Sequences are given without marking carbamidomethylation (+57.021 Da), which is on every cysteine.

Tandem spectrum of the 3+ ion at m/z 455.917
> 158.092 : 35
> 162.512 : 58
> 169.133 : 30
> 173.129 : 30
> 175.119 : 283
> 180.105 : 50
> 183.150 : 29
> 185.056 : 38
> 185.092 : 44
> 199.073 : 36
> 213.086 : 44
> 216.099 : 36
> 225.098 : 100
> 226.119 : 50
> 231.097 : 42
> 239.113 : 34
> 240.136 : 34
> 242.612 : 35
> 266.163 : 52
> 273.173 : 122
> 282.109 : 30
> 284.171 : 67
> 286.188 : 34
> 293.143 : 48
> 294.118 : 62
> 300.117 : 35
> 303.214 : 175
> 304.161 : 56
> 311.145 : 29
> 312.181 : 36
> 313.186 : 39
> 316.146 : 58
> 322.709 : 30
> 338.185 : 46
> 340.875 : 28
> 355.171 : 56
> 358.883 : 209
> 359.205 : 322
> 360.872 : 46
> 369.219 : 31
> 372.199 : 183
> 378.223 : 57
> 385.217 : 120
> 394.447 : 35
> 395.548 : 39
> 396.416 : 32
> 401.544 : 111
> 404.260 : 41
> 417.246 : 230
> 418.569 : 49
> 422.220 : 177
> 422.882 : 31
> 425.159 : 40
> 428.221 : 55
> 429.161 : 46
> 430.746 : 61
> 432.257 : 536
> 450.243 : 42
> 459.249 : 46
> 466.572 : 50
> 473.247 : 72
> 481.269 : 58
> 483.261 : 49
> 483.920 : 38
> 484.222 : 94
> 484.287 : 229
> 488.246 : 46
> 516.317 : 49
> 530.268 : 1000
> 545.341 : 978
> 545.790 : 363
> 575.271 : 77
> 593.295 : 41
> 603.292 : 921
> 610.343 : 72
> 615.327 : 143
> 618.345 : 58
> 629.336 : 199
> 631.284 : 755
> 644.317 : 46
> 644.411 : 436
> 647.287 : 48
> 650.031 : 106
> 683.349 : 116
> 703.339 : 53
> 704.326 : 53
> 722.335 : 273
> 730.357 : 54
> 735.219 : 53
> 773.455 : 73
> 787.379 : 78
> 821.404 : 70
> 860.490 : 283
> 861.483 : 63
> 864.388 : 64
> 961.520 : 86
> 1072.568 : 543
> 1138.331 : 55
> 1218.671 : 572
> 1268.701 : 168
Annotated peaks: y2 +RK (303.214), y3 +E (432.257), y4 +L (545.341), y4++ (273.173), y5 +V (644.411), y5++ (322.709), y6 +E (773.455), y7 +S (860.490), y7++ (430.746), y8++ +T (481.269), y9++ +E (545.790), y10 +K (1218.671), b5 (593.295), b6 +E (722.335), b7 +V (821.404), y2-NH3 (286.188), y6-H2O++ (378.223), y9-H2O (1072.568), b4-H2O (488.246), b6-H2O (704.326), parent-NH3+++ (450.243)
Leading candidate: FKETSEVLERK, 99%
PTMs: none
Chemical formula: C60H100N16O20
Explained intensity: 37%
Bonds covered: 9 of 10
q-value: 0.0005
Residues whose order the peaks leave open: R10-K11

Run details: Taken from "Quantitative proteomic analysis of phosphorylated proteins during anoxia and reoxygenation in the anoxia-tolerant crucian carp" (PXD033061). Organism(s): Carassius carassius. Sample conditions: material: brain; extract: phosphopeptides (TiO2 enrichment). Cleaved with trypsin. Spectrometer: Q Exactive.